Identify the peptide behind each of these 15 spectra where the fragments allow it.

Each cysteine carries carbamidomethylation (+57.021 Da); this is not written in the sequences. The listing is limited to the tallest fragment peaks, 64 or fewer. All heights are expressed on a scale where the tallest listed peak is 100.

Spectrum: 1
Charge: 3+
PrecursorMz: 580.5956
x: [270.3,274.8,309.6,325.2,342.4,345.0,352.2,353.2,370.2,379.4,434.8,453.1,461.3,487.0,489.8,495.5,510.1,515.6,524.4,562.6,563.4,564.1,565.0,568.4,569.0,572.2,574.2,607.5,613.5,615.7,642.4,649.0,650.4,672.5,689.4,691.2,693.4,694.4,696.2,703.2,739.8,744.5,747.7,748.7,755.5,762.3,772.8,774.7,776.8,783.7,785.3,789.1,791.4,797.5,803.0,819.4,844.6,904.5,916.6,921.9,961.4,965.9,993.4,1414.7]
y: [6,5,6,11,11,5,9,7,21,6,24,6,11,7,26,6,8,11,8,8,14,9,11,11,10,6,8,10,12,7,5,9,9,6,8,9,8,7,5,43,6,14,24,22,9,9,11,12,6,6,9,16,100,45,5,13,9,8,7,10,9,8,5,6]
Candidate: RIS[Phospho]S[Phospho]SAGFDNTVVVK
Confidence: possible
Other possibilities: RIS[Phospho]SS[Phospho]AGFDNTVVVK (unlikely); RISS[Phospho]S[Phospho]AGFDNTVVVK (unlikely)
The site of the modification is ambiguous.
Observed mass: 1738.765 Da
Fragment matches for the first candidate: 270.3 (b2) | 434.8 (b8-H3PO4²⁺) | 461.3 (y8²⁺) | 489.8 (y9²⁺) | 569.0 (y11²⁺) | 649.0 (b11²⁺) | 691.2 (b5) | 744.5 (b6-H2O) | 762.3 (b6) | 774.7 (y7) | 783.7 (y14-H2O²⁺) | 797.5 (b14²⁺) | 819.4 (b7)

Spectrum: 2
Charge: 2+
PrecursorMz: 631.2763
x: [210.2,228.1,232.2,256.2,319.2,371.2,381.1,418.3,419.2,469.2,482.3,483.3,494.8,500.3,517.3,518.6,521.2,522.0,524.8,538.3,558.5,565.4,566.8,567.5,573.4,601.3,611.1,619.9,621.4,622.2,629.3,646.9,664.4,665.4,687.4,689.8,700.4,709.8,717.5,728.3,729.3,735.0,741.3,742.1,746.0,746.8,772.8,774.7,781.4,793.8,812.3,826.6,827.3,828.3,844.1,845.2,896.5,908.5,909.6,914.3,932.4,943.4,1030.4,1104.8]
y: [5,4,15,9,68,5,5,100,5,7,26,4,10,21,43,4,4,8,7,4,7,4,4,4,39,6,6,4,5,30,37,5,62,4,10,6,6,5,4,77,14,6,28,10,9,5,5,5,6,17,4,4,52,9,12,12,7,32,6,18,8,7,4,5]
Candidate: S[Phospho]SVDEFVVSGR
Confidence: possible
Other possibilities: SS[Phospho]VDEFVVSGR (possible)
The site of the modification is ambiguous.
Observed mass: 1260.538 Da
Fragment matches for the first candidate: 232.2 (y2) | 256.2 (b3-H3PO4) | 319.2 (y3) | 371.2 (b4-H3PO4) | 418.3 (y4) | 419.2 (y4+i) | 469.2 (b4) | 500.3 (b5-H3PO4 or y5-NH3) | 517.3 (y5) | 622.2 (parent-H2O²⁺) | 664.4 (y6) | 665.4 (y6+i) | 908.5 (y8) | 909.6 (y8+i) | 932.4 (b9-H3PO4) | 943.4 (b8) | 1030.4 (b9)

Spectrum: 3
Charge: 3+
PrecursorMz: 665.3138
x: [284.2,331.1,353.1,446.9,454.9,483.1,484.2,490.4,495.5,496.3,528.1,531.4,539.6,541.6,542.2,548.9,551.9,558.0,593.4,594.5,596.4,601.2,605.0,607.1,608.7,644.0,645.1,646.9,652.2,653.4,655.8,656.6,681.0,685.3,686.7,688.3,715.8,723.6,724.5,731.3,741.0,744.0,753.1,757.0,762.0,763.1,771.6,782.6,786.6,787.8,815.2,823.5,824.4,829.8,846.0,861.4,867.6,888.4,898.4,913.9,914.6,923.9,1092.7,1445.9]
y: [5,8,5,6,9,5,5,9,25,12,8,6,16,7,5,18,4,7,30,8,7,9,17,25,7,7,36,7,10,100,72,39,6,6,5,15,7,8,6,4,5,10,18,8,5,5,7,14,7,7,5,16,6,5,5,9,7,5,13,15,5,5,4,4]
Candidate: STPGM[Oxidation]PTPIS[Phospho]PETATVGVR
Confidence: likely
Other possibilities: STPGM[Oxidation]PTPISPETAT[Phospho]VGVR (unlikely); STPGM[Oxidation]PTPISPET[Phospho]ATVGVR (unlikely)
The site of the modification is ambiguous.
Observed mass: 1992.920 Da
Fragment matches for the first candidate: 331.1 (y3) | 490.4 (b5) | 531.4 (y5) | 548.9 (y10²⁺) | 605.0 (y12-H3PO4²⁺) | 645.1 (y12-H2O²⁺) | 653.4 (y12²⁺) | 655.8 (y13-H3PO4²⁺) | 688.3 (b7) | 744.0 (y14-H2O²⁺) | 753.1 (y14²⁺) | 823.5 (b16-H2O²⁺) | 861.4 (b18-H3PO4²⁺ or b17²⁺) | 898.4 (b9)

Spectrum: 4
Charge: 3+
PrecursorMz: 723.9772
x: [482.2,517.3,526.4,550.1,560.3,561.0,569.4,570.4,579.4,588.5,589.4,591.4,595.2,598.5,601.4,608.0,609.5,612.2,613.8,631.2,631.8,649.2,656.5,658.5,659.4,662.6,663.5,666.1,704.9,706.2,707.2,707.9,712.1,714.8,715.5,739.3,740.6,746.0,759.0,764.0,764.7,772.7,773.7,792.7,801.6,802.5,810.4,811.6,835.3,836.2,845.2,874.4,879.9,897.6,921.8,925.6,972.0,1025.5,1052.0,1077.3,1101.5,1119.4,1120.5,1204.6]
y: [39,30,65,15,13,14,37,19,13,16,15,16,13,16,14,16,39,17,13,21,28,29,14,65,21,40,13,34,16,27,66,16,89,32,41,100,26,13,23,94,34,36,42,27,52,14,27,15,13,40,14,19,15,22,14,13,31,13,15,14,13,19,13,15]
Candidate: YRDSGS[Phospho]GATSGPGSALGSSYGR
Confidence: possible
Other possibilities: YRDS[Phospho]GSGATSGPGSALGSSYGR (unlikely); YRDSGSGAT[Phospho]SGPGSALGSSYGR (unlikely); YRDSGSGATS[Phospho]GPGSALGSSYGR (unlikely)
The site of the modification is ambiguous.
Observed mass: 2168.910 Da
Fragment matches for the first candidate: 482.2 (y4) | 526.4 (y11²⁺) | 569.4 (y5) | 579.4 (b5) | 588.5 (b13-H3PO4²⁺) | 598.5 (y13²⁺) | 631.8 (b14-H3PO4²⁺) | 739.3 (y7) | 764.0 (b16-H2O²⁺) | 772.7 (b16²⁺) | 801.6 (b17²⁺) | 810.4 (y8) | 811.6 (y8+i) | 845.2 (b18²⁺) | 874.4 (b8) | 897.6 (y9) | 1119.4 (b11) | 1120.5 (b11+i)

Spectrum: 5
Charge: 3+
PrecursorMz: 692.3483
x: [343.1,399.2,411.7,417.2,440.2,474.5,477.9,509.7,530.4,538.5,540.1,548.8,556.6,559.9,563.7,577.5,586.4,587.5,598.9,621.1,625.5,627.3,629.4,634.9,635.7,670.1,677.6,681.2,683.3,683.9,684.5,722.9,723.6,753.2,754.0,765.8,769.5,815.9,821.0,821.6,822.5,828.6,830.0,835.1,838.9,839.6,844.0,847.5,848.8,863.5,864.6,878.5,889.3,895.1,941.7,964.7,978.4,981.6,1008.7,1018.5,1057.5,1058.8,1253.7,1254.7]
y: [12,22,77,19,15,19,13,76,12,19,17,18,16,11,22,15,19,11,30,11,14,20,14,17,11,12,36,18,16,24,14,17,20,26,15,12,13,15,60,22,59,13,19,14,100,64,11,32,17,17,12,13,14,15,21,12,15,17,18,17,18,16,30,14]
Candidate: ITLAPGPAPAPAPVPDS[Phospho]PNGR
Confidence: probable
PTMs: phosphorylation on S17
Theoretical neutral mass: 2074.0249 Da
Error: -0.9 ppm
Share of listed intensity explained: 36%
Cleavages seen: 7 of 20
Observed mass: 2074.023 Da
Residues the ladder does not order: T2-A4, P5-A8, P11-A12, P13-V14, P15-R21
Fragment matches: 399.2 (b4) | 411.7 (y7²⁺) | 509.7 (y9²⁺) | 627.3 (y6-H3PO4 or b14²⁺) | 629.4 (y12²⁺) | 677.6 (y13²⁺) | 822.5 (y7) | 838.9 (y17²⁺) | 889.3 (b10) | 981.6 (y20²⁺) | 1018.5 (y9) | 1057.5 (b12) | 1253.7 (b14) | 1254.7 (b14+i)

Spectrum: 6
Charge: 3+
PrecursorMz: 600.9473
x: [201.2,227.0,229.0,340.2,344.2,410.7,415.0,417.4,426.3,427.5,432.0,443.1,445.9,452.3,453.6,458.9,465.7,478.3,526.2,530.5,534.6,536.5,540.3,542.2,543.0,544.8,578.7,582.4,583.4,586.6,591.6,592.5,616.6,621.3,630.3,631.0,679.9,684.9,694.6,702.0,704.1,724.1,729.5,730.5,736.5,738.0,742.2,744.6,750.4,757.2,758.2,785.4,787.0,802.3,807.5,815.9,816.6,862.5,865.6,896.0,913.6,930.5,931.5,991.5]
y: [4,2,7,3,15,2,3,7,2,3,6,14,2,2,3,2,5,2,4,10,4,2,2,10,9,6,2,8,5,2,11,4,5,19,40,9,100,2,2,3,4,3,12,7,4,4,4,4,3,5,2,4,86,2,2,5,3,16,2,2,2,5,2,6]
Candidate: DLDVVEAKT[Phospho]PEDVYK
Confidence: probable
PTMs: phosphorylation on T9
Theoretical neutral mass: 1799.8230 Da
Error: -1.6 ppm
Share of listed intensity explained: 60%
Cleavages seen: 6 of 14
Observed mass: 1799.820 Da
Residues the ladder does not order: D1-L2, E6-A7, K8-T9, P10-K15
Fragment matches: 229.0 (b2) | 344.2 (b3) | 443.1 (b4) | 530.5 (y8²⁺) | 542.2 (b5) | 621.3 (y10-H2O²⁺) | 630.3 (y10²⁺) | 679.9 (y11²⁺) | 729.5 (y12²⁺) | 742.2 (b7) | 750.4 (y6) | 787.0 (y13²⁺)

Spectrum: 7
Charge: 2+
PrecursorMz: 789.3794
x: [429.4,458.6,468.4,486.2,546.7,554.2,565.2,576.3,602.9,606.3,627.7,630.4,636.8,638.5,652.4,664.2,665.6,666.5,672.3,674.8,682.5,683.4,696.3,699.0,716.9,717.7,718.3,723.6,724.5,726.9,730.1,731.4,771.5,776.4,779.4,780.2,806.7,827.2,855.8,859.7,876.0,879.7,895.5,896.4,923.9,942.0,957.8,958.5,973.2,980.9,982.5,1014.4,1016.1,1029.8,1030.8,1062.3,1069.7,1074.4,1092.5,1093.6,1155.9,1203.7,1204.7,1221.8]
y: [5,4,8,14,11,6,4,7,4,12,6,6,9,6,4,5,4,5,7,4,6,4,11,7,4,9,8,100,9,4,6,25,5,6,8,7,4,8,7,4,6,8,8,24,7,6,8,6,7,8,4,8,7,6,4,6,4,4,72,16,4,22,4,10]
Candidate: SVAVEPVNVSS[Phospho]PQGK
Confidence: probable
Other possibilities: SVAVEPVNVS[Phospho]SPQGK (unlikely)
The site of the modification is ambiguous.
PTMs: phosphorylation on S11
Theoretical neutral mass: 1576.7498 Da
Error: -3.5 ppm
Share of listed intensity explained: 31%
Cleavages seen: 6 of 14
Observed mass: 1576.744 Da
Residues the ladder does not order: S1-V2, A3-E5, P6-V7, N8-V9, P12-K15
Fragment matches for the first candidate: 429.4 (y4) | 468.4 (b5-H2O) | 486.2 (b5) | 546.7 (y10²⁺) | 565.2 (b6-H2O) | 682.5 (b7) | 696.3 (y13²⁺) | 779.4 (b8-NH3) | 895.5 (b9) | 896.4 (y8) | 982.5 (b10) | 1074.4 (y10-H2O) | 1092.5 (y10) | 1093.6 (y10+i)

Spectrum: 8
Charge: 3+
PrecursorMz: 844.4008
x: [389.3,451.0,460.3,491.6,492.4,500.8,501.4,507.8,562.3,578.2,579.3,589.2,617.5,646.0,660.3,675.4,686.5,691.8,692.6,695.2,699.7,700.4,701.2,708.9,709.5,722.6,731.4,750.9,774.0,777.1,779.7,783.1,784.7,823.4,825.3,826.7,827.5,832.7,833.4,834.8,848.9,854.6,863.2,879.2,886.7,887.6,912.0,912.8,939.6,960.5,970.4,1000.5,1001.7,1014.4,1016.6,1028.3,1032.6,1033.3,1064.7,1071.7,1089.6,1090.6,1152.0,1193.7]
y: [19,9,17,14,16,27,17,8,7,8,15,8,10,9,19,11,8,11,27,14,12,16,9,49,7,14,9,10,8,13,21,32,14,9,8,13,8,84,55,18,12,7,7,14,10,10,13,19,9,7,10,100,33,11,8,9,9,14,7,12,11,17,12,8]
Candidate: QGPANGALKPSGS[Phospho]TNAPATAAEANQK
Confidence: possible
Other possibilities: QGPANGALKPSGST[Phospho]NAPATAAEANQK (unlikely); QGPANGALKPS[Phospho]GSTNAPATAAEANQK (unlikely)
The site of the modification is ambiguous.
Observed mass: 2530.181 Da
Fragment matches for the first candidate: 389.3 (y3) | 460.3 (y4) | 500.8 (y10²⁺) | 578.2 (b7-H2O) | 579.3 (b7-NH3) | 660.3 (y6) | 709.5 (b8) | 731.4 (y7) | 783.1 (y24³⁺) | 863.2 (y18-H3PO4²⁺) | 912.0 (y18²⁺) | 1000.5 (y10) | 1001.7 (y10+i) | 1032.6 (y21²⁺) | 1071.7 (y11) | 1089.6 (y22²⁺)

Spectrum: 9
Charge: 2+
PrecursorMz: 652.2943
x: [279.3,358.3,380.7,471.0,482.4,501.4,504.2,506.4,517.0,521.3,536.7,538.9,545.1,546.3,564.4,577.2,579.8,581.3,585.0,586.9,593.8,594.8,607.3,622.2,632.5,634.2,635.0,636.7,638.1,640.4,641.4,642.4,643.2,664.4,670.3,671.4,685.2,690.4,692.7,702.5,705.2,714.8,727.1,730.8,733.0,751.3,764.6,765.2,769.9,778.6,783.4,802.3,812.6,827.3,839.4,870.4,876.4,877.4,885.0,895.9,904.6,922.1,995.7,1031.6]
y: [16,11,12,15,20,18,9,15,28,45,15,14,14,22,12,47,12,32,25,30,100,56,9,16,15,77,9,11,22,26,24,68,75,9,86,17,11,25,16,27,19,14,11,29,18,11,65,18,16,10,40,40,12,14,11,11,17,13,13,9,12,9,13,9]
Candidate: YDELLAPS[Phospho]TSK
Confidence: possible
Other possibilities: YDELLAPSTS[Phospho]K (unlikely); YDELLAPST[Phospho]SK (unlikely)
The site of the modification is ambiguous.
Observed mass: 1302.574 Da
Fragment matches for the first candidate: 521.3 (b4) | 634.2 (b5) | 635.0 (b5+i) | 643.2 (parent-H2O²⁺) | 670.3 (y6) | 671.4 (y6+i) | 705.2 (b6) | 783.4 (y7) | 802.3 (b7)

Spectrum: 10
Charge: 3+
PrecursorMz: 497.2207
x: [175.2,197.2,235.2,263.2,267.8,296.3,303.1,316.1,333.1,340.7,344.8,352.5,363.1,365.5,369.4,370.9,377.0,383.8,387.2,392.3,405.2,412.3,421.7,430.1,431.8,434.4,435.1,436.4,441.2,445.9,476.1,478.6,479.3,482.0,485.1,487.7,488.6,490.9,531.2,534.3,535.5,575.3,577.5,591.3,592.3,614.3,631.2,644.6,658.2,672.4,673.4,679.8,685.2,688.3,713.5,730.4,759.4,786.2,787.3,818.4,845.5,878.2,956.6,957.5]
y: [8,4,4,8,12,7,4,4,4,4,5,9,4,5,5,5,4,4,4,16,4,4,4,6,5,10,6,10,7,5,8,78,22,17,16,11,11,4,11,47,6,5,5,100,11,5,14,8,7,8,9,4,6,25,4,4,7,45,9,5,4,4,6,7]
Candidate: QM[Oxidation]SS[Phospho]GAAGLGPYVR
Confidence: probable
Other possibilities: QM[Oxidation]S[Phospho]SGAAGLGPYVR (unlikely)
The site of the modification is ambiguous.
PTMs: oxidation on M2 and phosphorylation on S4
Theoretical neutral mass: 1488.6432 Da
Error: -2.0 ppm
Share of listed intensity explained: 52%
Cleavages seen: 6 of 13
Observed mass: 1488.640 Da
Residues the ladder does not order: Q1-S3, S4-A6, A7-G8, P11-V13
Fragment matches for the first candidate: 175.2 (y1) | 267.8 (y4²⁺) | 316.1 (b7-H3PO4²⁺) | 363.1 (b3) | 478.6 (b10²⁺ or b11-H3PO4²⁺) | 534.3 (y4) | 591.3 (y5) | 592.3 (y5+i) | 631.2 (b7-H3PO4) | 658.2 (b6) | 672.4 (y13-H2O²⁺) | 688.3 (b8-H3PO4) | 786.2 (b8) | 787.3 (b8+i)

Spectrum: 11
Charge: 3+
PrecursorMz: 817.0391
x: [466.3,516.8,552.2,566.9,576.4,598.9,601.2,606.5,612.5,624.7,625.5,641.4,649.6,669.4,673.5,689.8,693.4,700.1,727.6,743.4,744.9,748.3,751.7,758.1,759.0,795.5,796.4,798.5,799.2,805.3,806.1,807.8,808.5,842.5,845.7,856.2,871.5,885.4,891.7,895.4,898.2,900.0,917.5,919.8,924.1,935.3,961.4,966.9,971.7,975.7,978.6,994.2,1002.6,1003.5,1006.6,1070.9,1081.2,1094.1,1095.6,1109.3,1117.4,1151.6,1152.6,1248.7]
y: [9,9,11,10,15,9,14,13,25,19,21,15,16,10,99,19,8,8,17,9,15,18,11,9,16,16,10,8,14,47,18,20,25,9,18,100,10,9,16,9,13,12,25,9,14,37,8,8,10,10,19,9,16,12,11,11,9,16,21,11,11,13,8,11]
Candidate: AAS[Phospho]PSSSAGGGPPPPPPDDDPLLNR
Confidence: likely
Other possibilities: AASPS[Phospho]SSAGGGPPPPPPDDDPLLNR (unlikely); AASPSS[Phospho]SAGGGPPPPPPDDDPLLNR (unlikely)
The site of the modification is ambiguous.
Observed mass: 2448.095 Da
Fragment matches for the first candidate: 601.2 (b14²⁺ or b15-H3PO4²⁺) | 612.5 (y5) | 649.6 (b16-H3PO4²⁺ or b15²⁺) | 673.5 (y12²⁺) | 727.6 (y6) | 799.2 (y15²⁺) | 842.5 (y7) | 856.2 (y17²⁺) | 891.7 (y18²⁺) | 935.3 (y19²⁺) | 975.7 (b22-H3PO4²⁺) | 978.6 (y20²⁺) | 1081.2 (b23²⁺) | 1151.6 (y10) | 1152.6 (y10+i) | 1248.7 (y11)

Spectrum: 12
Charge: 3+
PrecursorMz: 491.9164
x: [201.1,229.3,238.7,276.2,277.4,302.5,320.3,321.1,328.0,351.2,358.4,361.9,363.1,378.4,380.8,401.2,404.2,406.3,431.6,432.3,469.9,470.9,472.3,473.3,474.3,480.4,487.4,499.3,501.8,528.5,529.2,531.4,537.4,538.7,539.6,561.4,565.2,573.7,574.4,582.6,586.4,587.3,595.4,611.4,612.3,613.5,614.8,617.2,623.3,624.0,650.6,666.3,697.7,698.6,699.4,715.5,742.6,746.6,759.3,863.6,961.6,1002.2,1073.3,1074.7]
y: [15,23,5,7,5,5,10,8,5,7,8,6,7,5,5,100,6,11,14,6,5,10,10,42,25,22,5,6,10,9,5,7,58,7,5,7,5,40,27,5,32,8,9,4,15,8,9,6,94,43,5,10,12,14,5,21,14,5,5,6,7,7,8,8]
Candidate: DLVGNLFENAPER
Confidence: confident
PTMs: none
Theoretical neutral mass: 1472.7260 Da
Error: +1.0 ppm
Share of listed intensity explained: 51%
Cleavages seen: 8 of 12
Observed mass: 1472.727 Da
Residues the ladder does not order: D1-L2, G4-N5, P11-R13
Fragment matches: 201.1 (a2 or y3²⁺) | 229.3 (b2) | 358.4 (y6²⁺) | 401.2 (y3) | 431.6 (y7²⁺) | 472.3 (y4) | 499.3 (b5) | 501.8 (b9²⁺) | 528.5 (b10-H2O²⁺) | 537.4 (b10²⁺) | 573.7 (y10²⁺) | 586.4 (y5) | 587.3 (y5+i) | 612.3 (b6) | 623.3 (y11²⁺) | 715.5 (y6) | 759.3 (b7)

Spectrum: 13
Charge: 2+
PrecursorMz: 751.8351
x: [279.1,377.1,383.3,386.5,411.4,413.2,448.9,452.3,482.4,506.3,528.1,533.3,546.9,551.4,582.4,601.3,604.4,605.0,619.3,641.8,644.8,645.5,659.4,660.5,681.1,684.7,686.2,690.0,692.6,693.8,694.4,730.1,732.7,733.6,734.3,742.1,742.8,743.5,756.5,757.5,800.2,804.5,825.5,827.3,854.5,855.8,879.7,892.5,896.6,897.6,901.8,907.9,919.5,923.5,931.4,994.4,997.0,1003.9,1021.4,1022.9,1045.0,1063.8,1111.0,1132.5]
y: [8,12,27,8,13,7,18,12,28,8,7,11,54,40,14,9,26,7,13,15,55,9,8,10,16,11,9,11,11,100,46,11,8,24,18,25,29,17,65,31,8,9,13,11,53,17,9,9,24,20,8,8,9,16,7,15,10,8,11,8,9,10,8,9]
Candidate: VPTLAS[Phospho]PSAAS[Phospho]VSR
Confidence: possible
Other possibilities: VPTLAS[Phospho]PSAASVS[Phospho]R (possible)
The site of the modification is ambiguous.
Observed mass: 1501.656 Da
Fragment matches for the first candidate: 383.3 (a4) | 411.4 (b4) | 482.4 (b5) | 528.1 (y4) | 546.9 (y10²⁺) | 551.4 (b6-H3PO4) | 605.0 (y12-H3PO4²⁺) | 659.4 (y7-H3PO4) | 742.8 (parent-H2O²⁺) | 756.5 (y8-H3PO4) | 854.5 (y8) | 923.5 (y9-H3PO4) | 994.4 (y10-H3PO4) | 1021.4 (y9)

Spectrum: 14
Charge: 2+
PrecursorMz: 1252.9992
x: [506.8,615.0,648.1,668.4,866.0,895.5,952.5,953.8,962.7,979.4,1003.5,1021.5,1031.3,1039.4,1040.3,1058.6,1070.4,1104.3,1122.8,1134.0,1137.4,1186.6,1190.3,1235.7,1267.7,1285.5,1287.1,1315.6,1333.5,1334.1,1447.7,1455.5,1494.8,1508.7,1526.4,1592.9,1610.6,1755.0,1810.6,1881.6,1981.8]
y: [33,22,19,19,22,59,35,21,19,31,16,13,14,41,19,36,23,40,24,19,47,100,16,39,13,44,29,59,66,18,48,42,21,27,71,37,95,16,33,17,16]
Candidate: S[Phospho]PSGGSAAGGGLAGLLGGYGSDEEDED
Confidence: likely
Other possibilities: SPS[Phospho]GGSAAGGGLAGLLGGYGSDEEDED (unlikely)
The site of the modification is ambiguous.
Observed mass: 2503.984 Da
Fragment matches for the first candidate: 506.8 (y4) | 866.0 (b11) | 895.5 (y8) | 952.5 (b13-H3PO4) | 979.4 (b12) | 1235.7 (b16-H3PO4) | 1285.5 (y12) | 1315.6 (b16-H2O) | 1333.5 (b16) | 1447.7 (b18) | 1455.5 (y14) | 1526.4 (y15) | 1610.6 (b19) | 1810.6 (y19) | 1881.6 (y20)

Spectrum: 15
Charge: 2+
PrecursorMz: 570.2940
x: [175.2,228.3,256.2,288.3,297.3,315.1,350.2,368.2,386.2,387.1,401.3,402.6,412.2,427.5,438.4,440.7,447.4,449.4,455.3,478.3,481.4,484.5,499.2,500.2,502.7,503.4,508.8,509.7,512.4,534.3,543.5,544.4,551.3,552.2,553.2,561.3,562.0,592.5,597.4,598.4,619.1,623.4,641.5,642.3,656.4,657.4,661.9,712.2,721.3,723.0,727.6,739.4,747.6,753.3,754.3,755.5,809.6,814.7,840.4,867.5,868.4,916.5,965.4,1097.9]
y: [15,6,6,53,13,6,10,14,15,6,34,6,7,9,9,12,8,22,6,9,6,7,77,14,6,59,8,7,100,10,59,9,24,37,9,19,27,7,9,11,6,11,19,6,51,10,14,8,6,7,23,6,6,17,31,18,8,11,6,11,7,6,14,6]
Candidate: GST[Phospho]SALAALLR
Confidence: possible
Other possibilities: GSTS[Phospho]ALAALLR (unlikely); GS[Phospho]TSALAALLR (unlikely)
The site of the modification is ambiguous.
Observed mass: 1138.573 Da
Fragment matches for the first candidate: 175.2 (y1) | 228.3 (b3-H3PO4) | 288.3 (y2) | 315.1 (b4-H3PO4) | 386.2 (b5-H3PO4) | 401.3 (y3) | 449.4 (y9-H3PO4²⁺) | 455.3 (y4-NH3) | 499.2 (b6-H3PO4) | 500.2 (b6-H3PO4+i) | 543.5 (y5) | 544.4 (y5+i) | 561.3 (parent-H2O²⁺) | 597.4 (b6) | 641.5 (b8-H3PO4) | 642.3 (b8-H3PO4+i) | 656.4 (y6) | 657.4 (y6+i) | 721.3 (b8-H2O) | 727.6 (y7) | 739.4 (b8) | 814.7 (y8) | 867.5 (b10-H3PO4) | 868.4 (b10-H3PO4+i)

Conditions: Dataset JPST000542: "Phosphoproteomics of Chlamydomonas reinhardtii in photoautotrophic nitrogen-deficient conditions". The study asks which phosphorylation events depend on the kinase TAR1 in Chlamydomonas reinhardtii under photoautotrophic nitrogen-deficient conditions with air containing 5% CO2. Wild type, the tar1-1 mutant and a third line (C1, probably a complemented line) were sampled at 0, 0.5 and 6 h, with four replicates each, for phosphoproteomics. The protease used was trypsin. Instrument | LTQ Orbitrap. Low-resolution MS/MS; allow 0.5 m/z on fragment masses.